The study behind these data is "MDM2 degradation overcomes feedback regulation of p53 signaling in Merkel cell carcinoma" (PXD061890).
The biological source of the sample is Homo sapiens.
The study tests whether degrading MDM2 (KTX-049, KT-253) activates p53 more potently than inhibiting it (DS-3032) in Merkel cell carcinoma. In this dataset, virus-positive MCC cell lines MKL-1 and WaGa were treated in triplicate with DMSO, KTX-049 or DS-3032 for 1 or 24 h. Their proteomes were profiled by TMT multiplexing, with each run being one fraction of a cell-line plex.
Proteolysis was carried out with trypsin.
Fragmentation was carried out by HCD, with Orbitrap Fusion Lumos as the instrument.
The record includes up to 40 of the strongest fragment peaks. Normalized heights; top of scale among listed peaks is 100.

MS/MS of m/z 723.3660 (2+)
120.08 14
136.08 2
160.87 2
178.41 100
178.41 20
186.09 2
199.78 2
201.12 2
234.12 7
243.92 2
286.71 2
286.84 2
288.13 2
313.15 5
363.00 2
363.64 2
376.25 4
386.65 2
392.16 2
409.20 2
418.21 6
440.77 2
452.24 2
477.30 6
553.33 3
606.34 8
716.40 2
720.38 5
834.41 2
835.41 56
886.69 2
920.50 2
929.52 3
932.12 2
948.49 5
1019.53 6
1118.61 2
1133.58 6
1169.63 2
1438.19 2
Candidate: (tmtpro)-ATENDIANFF
Certainty: very strong, 99%
Other contenders: n/a
PTMs: a TMTpro tag on the N-terminus; Chemical formula: C59[13C]7H97N13[15N]2O21; Monoisotopic mass: 1444.7159 Da; Intensity explained: 39%; Bonds covered: 8 of 9; Species: Homo sapiens; Peptide ends: one end was not made by the enzyme; Order not fixed by the main ion series: none
Identified fragments:
120.08 14 F immonium
136.08 2 n/a
160.87 2 n/a
178.41 100 n/a
178.41 20 n/a
186.09 2 n/a
199.78 2 n/a
201.12 2 n/a
234.12 7 n/a
243.92 2 n/a
286.71 2 n/a
286.84 2 n/a
288.13 2 n/a
313.15 5 y2
363.00 2 n/a
363.64 2 n/a
376.25 4 b1
386.65 2 n/a
392.16 2 n/a
409.20 2 n/a
418.21 6 n/a
440.77 2 n/a
452.24 2 n/a
477.30 6 b2
553.33 3 n/a
606.34 8 b3
716.40 2 n/a
720.38 5 b4
834.41 2 n/a
835.41 56 b5
886.69 2 n/a
920.50 2 a6
929.52 3 n/a
932.12 2 n/a
948.49 5 b6
1019.53 6 b7
1118.61 2 n/a
1133.58 6 b8
1169.63 2 n/a
1438.19 2 n/a